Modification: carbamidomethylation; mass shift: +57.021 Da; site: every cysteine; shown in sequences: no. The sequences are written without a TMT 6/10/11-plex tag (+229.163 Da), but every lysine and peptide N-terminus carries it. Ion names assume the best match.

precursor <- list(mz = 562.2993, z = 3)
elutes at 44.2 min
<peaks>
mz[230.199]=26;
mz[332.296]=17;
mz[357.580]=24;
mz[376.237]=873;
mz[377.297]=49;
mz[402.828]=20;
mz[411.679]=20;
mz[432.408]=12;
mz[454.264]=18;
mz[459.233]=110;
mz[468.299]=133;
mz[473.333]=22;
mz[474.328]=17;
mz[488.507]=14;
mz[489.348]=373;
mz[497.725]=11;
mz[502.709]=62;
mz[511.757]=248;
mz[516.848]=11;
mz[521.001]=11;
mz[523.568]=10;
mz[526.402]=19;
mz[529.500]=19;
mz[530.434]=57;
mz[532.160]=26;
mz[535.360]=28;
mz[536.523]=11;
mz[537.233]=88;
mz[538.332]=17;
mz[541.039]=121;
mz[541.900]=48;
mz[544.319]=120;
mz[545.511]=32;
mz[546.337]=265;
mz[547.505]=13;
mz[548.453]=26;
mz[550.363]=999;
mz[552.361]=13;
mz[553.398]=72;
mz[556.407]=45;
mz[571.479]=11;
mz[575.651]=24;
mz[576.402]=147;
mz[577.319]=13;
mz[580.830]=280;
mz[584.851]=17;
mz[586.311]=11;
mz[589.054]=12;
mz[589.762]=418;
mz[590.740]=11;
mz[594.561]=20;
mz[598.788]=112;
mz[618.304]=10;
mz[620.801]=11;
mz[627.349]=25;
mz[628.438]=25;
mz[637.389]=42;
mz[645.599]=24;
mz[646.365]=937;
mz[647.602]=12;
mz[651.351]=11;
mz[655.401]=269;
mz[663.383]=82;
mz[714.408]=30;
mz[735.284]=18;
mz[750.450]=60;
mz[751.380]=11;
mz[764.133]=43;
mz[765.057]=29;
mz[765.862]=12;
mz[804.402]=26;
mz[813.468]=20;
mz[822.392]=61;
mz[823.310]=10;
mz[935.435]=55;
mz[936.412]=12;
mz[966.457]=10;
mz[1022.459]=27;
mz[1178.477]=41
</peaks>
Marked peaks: [(489.348, "y2 +LK"), (576.402, "y3 +S"), (750.450, "y5 +SS"), (735.284, "b4"), (935.435, "b6 +SL"), (1022.459, "b7 +S"), (1178.477, "b9-H2O")]
Candidate: M(ox)DQDSLSSSLK
P(correct): 0.90
Mods: oxidation on M1
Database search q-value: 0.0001
Measured neutral mass: 1683.876 Da

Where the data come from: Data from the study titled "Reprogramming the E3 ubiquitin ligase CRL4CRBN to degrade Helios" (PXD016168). The sample analysed here came from Homo sapiens. Experimental condition: run type: fraction series; strain: Jurkat; material: cells; health: T-cell acute lymphoblastic leukemia cell line; time: 4 hours; tmt channels: vehicle (DMSO) x3, ALV1 1 µM, ALV2 1 µM; fraction: 6. Proteolysis was carried out with trypsin. Measured on Orbitrap Fusion Lumos (CID).